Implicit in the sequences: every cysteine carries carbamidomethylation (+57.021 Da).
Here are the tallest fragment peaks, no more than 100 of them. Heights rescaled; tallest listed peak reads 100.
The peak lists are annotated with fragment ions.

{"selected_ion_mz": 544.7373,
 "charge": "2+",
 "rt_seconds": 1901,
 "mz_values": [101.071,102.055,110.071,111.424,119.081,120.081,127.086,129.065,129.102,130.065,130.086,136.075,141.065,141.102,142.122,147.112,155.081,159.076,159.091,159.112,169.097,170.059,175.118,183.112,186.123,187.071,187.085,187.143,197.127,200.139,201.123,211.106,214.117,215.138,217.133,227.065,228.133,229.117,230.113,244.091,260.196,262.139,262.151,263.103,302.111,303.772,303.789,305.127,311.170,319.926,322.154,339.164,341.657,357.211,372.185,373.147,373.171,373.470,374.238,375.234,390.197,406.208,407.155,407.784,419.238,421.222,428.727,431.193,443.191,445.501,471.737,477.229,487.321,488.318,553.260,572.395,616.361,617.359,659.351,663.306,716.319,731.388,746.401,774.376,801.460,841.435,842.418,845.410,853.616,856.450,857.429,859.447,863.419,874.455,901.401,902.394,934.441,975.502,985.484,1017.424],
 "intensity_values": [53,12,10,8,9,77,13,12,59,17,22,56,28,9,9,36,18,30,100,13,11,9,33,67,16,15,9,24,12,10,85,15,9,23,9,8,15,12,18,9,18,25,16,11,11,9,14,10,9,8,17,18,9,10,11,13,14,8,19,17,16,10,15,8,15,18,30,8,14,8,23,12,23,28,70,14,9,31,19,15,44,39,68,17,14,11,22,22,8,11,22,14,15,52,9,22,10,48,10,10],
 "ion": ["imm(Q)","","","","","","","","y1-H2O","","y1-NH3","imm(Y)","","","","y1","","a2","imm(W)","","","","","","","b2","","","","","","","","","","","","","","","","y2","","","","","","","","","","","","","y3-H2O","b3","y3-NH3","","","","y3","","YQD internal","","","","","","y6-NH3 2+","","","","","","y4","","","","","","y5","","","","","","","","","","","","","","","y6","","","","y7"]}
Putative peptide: ADWYYQDK
Estimated confidence: 99%
Mods: none; Elemental formula: C51H65N11O16; Theoretical neutral mass: 1087.4611 Da; Precursor error: -0.9 ppm; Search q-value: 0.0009

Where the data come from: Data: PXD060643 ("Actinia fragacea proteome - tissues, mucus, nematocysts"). Sample organism: Actinia fragacea. Experimental condition: extract: SDT buffer protein extract, trypsin digest. enzyme=trypsin. Tandem mass spectra were obtained on Q Exactive HF by means of HCD fragmentation.